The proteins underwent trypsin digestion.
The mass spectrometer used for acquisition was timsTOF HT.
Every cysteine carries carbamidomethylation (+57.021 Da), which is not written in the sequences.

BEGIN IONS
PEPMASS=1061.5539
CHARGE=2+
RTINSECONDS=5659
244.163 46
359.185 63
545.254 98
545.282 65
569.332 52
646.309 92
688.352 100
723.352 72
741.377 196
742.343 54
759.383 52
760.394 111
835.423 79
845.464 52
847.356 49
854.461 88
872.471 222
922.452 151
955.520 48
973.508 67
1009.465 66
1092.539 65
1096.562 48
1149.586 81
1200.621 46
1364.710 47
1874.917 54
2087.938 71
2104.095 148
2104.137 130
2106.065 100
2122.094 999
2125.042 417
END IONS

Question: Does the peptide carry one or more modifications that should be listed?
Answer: The answer is no.

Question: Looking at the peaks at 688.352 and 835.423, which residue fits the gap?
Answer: Observed difference: 147.071. Matching residue: phenylalanine (F). Residue mass: 147.068.

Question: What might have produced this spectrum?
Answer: SESLQTLITGGISFDTLDPK, probability 0.99

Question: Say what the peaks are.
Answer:
y(2) 244.163
b(5) 545.254
b(6) 646.309
y(6) 688.352
b(7)-18 741.377
b(7) 759.383
y(7) 835.423
b(8)-18 854.461
b(8) 872.471
y(8) 922.452
b(9)-18 955.520
b(9) 973.508
y(10) 1092.539
y(11) 1149.586
p 2122.094